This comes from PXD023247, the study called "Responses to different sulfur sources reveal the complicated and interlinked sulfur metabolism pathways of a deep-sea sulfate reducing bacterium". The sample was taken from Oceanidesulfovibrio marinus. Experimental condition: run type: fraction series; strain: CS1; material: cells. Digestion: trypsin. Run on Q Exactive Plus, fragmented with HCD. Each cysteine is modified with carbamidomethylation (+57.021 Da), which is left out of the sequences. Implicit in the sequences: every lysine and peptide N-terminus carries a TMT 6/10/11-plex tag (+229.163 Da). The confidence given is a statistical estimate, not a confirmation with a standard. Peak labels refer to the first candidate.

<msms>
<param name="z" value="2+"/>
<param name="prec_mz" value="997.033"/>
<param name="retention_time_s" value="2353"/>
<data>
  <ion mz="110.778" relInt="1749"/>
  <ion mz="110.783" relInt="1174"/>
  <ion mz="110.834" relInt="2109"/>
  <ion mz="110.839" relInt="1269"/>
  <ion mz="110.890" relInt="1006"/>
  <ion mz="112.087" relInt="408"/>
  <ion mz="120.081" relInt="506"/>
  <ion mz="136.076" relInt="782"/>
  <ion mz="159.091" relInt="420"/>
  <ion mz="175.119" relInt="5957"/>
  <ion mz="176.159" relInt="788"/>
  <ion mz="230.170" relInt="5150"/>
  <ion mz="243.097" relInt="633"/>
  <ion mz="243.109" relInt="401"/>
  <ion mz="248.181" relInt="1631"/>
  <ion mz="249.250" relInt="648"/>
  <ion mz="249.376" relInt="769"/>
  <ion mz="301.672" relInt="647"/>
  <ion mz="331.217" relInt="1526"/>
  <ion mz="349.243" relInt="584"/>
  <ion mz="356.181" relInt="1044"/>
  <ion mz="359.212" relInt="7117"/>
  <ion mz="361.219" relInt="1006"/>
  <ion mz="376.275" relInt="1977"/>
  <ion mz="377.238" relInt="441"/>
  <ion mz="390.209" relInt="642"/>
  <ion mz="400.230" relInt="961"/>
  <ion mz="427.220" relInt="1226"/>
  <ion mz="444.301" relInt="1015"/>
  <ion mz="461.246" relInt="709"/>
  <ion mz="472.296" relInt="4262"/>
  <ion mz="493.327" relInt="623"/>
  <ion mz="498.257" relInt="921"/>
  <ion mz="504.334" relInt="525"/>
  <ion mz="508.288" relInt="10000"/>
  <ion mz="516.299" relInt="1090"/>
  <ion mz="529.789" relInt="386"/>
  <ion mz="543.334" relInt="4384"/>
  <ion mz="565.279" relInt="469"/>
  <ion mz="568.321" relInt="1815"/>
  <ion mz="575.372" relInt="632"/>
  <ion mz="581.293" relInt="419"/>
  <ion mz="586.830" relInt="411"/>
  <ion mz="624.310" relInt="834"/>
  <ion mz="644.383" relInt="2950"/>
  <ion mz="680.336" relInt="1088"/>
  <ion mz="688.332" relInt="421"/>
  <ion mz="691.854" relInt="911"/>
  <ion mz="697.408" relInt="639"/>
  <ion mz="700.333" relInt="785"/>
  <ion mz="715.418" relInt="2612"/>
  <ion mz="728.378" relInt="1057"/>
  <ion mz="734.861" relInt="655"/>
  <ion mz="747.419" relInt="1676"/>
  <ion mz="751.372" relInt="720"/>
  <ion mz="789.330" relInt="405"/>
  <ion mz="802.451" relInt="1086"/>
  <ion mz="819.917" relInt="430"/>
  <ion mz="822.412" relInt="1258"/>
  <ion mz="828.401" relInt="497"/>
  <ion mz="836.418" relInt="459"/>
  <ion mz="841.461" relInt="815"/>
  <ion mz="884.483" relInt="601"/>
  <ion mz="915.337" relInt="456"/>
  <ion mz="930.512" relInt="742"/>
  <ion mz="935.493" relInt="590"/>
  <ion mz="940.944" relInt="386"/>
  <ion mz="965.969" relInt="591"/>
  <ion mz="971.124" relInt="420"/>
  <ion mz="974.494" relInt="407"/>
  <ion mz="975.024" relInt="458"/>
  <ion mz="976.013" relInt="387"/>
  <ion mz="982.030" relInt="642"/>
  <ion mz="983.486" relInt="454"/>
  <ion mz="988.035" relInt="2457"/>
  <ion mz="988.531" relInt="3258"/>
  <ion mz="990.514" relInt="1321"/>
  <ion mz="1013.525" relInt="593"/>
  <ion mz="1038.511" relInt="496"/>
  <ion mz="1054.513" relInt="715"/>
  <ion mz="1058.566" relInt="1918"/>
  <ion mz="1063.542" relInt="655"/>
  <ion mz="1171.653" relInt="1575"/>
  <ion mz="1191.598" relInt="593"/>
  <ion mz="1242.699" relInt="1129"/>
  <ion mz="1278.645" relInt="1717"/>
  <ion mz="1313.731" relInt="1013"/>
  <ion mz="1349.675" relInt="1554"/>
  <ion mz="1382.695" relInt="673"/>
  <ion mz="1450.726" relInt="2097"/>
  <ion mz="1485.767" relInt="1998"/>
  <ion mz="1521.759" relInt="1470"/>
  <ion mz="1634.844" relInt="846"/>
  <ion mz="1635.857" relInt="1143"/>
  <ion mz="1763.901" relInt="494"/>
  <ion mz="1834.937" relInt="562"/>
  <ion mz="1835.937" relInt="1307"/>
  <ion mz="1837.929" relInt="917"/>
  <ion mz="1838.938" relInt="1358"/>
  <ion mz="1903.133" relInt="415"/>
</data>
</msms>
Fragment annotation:
508.288,y4
359.212,b1
175.119,y1
230.170,whole tag
543.334,b3
472.296,b2
988.531,parent-H2O 2+ isotope
644.383,b4
715.418,b5
988.035,parent-H2O 2+
1450.726,y14
1485.767,b13
1058.566,b8
1278.645,y12
1171.653,b9
1349.675,y13
331.217,a1
1521.759,y15
822.412,y8
1635.857,y16 isotope
1242.699,b10
680.336,y6
802.451,b6
444.301,a2
1313.731,b11
361.219,y3
1634.844,y16
930.512,b7
751.372,y7
1063.542,y10
697.408,b5-H2O
935.493,y9
120.081,Imm-F
112.087,Imm-R-NH3
Proposed sequence: ELATASQQLAAGDFSVR, probability 0.99
Elemental formula: C83[13C]4H142N23[15N]O29; Calculated mass: 1992.0479 Da; Backbone bonds with an ion: 14 of 16; Organism: Oceanidesulfovibrio marinus; Measured neutral mass: 1992.051 Da